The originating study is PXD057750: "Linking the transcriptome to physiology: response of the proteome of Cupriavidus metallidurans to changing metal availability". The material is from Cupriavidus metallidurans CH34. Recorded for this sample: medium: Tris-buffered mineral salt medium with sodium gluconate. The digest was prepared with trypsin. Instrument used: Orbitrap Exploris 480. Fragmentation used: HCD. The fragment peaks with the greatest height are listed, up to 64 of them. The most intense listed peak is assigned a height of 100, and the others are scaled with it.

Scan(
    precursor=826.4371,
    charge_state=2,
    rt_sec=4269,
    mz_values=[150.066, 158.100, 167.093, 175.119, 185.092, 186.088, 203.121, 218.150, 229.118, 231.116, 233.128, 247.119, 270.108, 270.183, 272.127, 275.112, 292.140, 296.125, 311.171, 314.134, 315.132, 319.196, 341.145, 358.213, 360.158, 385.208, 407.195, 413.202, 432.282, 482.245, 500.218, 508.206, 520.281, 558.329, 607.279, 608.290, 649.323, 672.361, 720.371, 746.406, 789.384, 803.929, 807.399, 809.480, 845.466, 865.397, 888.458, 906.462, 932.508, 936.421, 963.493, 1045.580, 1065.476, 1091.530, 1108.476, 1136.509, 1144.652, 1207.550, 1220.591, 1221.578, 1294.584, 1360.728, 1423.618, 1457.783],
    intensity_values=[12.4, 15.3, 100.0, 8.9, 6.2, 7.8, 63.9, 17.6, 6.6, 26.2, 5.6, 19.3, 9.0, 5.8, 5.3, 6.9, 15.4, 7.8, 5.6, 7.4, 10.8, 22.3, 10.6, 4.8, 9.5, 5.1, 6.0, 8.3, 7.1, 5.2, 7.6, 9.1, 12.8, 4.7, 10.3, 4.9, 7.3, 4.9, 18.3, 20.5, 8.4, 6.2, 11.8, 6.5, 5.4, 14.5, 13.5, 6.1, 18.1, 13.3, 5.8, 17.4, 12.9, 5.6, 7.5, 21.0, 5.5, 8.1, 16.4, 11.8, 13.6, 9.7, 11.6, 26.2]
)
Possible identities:
1. H[Carbamidomethyl]PSEVLSVGQEITAK [80%]
2. [Carbamidomethyl]-HPSEVLSVGQEITAK [5%]
From protein: 30S ribosomal protein S1 (rpsA, Q1LQG8)
Position in protein: 235-249
Species: Cupriavidus metallidurans
Precursor neutral mass: 1650.860 Da
Ion assignments, assuming the first: 218.150: y2, 319.196: y3, 432.282: y4, 746.406: y7, 845.466: y8, 932.508: y9, 1045.580: y10, 1144.652: y11, 1360.728: y13, 1457.783: y14, 292.140: b2, 508.206: b4, 607.279: b5, 720.371: b6, 807.399: b7, 906.462: b8, 963.493: b9, 482.245: b9^2+, 1091.530: b10, 1220.591: b11, 672.361: y6-17, 789.384: b7-18, 888.458: b8-18, 167.093: a1, 185.092: int PS, 186.088: int GQ, 229.118: int EV, 296.125: int PSE-18, 314.134: int PSE, 413.202: int PSEV